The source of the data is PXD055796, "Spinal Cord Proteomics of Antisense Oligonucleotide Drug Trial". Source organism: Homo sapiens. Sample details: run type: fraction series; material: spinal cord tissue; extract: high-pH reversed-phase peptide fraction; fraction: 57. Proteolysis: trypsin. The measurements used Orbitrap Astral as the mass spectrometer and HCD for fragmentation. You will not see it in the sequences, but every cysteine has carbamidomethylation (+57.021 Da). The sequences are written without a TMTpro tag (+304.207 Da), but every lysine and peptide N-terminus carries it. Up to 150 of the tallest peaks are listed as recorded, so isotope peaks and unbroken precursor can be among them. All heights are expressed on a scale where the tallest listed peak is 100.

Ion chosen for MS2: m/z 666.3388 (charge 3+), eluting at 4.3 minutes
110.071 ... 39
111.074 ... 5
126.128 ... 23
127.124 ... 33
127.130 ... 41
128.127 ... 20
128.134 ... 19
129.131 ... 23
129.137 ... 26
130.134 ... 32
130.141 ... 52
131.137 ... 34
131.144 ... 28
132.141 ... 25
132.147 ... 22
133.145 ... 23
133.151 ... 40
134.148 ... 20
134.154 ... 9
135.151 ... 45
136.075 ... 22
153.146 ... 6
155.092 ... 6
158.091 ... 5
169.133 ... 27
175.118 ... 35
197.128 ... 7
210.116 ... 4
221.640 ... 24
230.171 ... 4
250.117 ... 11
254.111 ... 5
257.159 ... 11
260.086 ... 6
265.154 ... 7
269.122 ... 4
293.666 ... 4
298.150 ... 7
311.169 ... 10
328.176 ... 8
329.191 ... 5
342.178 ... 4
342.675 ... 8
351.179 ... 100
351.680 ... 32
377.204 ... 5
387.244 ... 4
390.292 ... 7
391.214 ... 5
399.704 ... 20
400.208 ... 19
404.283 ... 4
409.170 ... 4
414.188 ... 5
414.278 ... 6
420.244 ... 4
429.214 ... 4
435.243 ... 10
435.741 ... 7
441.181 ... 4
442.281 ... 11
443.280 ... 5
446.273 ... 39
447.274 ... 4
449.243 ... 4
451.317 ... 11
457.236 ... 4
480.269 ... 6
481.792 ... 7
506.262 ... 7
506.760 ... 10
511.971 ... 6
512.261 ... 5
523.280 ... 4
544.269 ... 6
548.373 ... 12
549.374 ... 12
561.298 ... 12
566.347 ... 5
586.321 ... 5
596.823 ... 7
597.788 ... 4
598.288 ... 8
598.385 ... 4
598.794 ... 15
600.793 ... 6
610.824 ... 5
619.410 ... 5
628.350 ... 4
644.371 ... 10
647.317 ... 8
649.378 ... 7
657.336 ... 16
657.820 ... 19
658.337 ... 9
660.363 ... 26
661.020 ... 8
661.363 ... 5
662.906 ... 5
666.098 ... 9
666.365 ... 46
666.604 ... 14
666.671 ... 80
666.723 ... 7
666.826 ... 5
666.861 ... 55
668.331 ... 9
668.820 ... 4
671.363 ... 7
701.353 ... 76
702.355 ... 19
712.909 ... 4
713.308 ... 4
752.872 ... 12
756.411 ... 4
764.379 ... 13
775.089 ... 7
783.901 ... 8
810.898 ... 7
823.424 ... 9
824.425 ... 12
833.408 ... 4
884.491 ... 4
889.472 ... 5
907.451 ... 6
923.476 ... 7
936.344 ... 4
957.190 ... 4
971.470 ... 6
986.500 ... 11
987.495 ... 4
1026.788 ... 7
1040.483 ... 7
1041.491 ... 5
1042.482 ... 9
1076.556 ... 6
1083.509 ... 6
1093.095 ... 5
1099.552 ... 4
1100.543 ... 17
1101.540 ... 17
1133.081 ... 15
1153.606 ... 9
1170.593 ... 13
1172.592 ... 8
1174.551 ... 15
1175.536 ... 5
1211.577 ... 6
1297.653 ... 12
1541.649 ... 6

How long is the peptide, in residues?
Residue count: 15.

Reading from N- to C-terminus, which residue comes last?
Arginine, i.e. R.

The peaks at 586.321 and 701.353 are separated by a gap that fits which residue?
The gap amounts to 115.032; the matching residue is aspartate (D) at residue mass 115.027.

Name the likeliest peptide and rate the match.
HSGDPVNYYVDTAVR (confidence 99%)

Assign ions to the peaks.
y(1) (175.118), y(4) (446.273), y(5) (561.298), y(6) (660.363), y(7) (823.424), y(8) (986.500), y(9) (1100.543), b(1) (442.281), b(1)²⁺ (221.640), b(2)²⁺ (265.154), b(3) (586.321), b(3)²⁺ (293.666), b(4) (701.353), b(4)²⁺ (351.179), b(5)²⁺ (399.704), b(6)²⁺ (449.243), b(7)²⁺ (506.262), y(1)-NH3 (158.091), y(2)-NH3 (257.159), y(5)-NH3 (544.269), y(9)-NH3 (1083.509), b(4)-H2O²⁺ (342.178), a(1) (414.278), int(PV-CO) (169.133), int(PV) (197.128), int(SGD) (260.086), int(PVN) (311.169), immonium H (110.071), immonium Y (136.075), tag reporter (126.128), tag reporter (127.124), tag reporter (127.130), tag reporter (128.127), tag reporter (128.134), tag reporter (129.131), tag reporter (129.137), tag reporter (130.134), tag reporter (130.141), tag reporter (131.137), tag reporter (131.144), tag reporter (132.141), tag reporter (132.147), tag reporter (133.145), tag reporter (133.151), tag reporter (134.148), tag reporter (134.154), tag reporter (135.151), immonium H iso1 (111.074), b(4)²⁺ iso1 (351.680), b(5)²⁺ iso1 (400.208), b(1) iso1 (443.280), y(4) iso1 (447.274), y(6) iso1 (661.363), b(4) iso1 (702.355), y(8) iso1 (987.495), y(9) iso1 (1101.540)

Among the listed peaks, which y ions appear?
y1, y4, y5, y6, y7, y8 and y9.

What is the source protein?
Small ribosomal subunit protein uS3 (RPS3, P23396), residues 159 to 173.

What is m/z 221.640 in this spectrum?
The peak at m/z 221.640 is b(1)²⁺: the first residue (H), charge 2+.

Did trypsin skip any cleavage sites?
It has none.